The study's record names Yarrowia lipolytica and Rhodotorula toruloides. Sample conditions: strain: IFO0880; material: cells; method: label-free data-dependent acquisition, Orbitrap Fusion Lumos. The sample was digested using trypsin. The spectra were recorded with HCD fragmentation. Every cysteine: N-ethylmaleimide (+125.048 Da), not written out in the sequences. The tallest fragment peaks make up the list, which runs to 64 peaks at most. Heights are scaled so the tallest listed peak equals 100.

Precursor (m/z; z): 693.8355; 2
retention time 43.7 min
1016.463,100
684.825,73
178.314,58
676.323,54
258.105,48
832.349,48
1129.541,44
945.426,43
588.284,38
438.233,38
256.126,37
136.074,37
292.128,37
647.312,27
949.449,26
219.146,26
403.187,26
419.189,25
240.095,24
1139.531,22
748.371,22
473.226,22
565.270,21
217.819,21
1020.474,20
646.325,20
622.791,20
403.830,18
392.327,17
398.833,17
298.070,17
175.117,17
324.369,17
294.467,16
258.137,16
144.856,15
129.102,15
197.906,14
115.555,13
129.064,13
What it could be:
1) EQIAIEDHFER (0.99)
Modified residues: none | Chemical formula: C60H91N17O21 | Cleavages seen: 6 of 10 | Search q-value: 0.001 | Order taken from the database: E1-Q2, E6-D7, H8-E10
Fragment annotation:
1016.463,100 y8
684.825,73 parent-H2O 2+
178.314,58 ?
676.323,54 ?
258.105,48 b2
832.349,48 y6
1129.541,44 y9
945.426,43 y7
588.284,38 y4
438.233,38 ?
256.126,37 ?
136.074,37 ?
292.128,37 ?
647.312,27 ?
949.449,26 ?
219.146,26 ?
403.187,26 ?
419.189,25 ?
240.095,24 b2-H2O
1139.531,22 ?
748.371,22 ?
473.226,22 y7 2+
565.270,21 y9 2+
217.819,21 ?
1020.474,20 ?
646.325,20 ?
622.791,20 ?
403.830,18 ?
392.327,17 ?
398.833,17 ?
298.070,17 ?
175.117,17 y1
324.369,17 ?
294.467,16 ?
258.137,16 ?
144.856,15 ?
129.102,15 ?
197.906,14 ?
115.555,13 ?
129.064,13 ?